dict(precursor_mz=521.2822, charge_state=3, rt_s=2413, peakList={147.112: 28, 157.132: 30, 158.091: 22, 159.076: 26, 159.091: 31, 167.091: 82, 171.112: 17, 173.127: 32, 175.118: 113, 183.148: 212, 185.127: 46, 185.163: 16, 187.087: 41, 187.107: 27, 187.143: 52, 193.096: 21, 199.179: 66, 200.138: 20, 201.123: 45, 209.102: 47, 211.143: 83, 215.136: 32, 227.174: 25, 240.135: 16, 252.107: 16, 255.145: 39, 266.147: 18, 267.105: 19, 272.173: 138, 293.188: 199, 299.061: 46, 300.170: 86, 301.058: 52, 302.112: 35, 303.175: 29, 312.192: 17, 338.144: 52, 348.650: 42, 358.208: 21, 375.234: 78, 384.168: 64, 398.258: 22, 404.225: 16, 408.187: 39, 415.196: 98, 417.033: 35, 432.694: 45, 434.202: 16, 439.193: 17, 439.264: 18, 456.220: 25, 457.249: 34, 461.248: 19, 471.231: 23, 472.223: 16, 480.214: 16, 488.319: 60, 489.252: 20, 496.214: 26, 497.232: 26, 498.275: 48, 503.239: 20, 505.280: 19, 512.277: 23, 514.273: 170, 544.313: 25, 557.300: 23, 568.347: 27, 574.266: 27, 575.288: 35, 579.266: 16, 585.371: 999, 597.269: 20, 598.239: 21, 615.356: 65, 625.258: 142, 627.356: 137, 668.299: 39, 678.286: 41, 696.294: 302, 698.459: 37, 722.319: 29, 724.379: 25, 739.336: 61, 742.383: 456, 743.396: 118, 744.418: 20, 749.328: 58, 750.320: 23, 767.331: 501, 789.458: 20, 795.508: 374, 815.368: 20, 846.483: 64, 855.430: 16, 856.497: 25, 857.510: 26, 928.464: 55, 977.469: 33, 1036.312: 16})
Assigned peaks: 158.091 (y1-NH3), 159.076 (int TG), 173.127 (int TV-CO), 175.118 (y1), 183.148 (int PI-CO), 187.143 (int IT-CO), 201.123 (int TV), 209.102 (b2), 211.143 (int PI), 215.136 (int IT), 240.135 (int AAP), 293.188 (y5++), 312.192 (int PIT), 338.144 (b3), 348.650 (b7++), 358.208 (y3-NH3), 375.234 (y3), 384.168 (b8++), 398.258 (y7++), 432.694 (b9++), 439.193 (b4), 488.319 (y4), 496.214 (b5), 568.347 (y5-NH3), 585.371 (y5), 625.258 (b6), 668.299 (a7), 678.286 (b7-H2O), 696.294 (b7), 698.459 (y6), 739.336 (a8), 749.328 (b8-H2O), 767.331 (b8), 795.508 (y7), 977.469 (b10)
Match: AHETGEAAPIPITVR, 0.99
Chemical formula: C68H112N20O22; Explained intensity: 58%; Cleavages seen: 12 of 14; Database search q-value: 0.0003; Neutral mass: 1560.825 Da; Order taken from the database: A1-H2, T13-V14

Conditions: Sampled organism(s): Arabidopsis thaliana. Purified TPLATE complex crosslinked with DSSO in solution, reduced, alkylated, Trypsin/LysC digested; nanoLC on 50 cm μPAC C18 column, Orbitrap Fusion Lumos data-dependent acquisition with stepped HCD. The digesting enzyme was trypsin.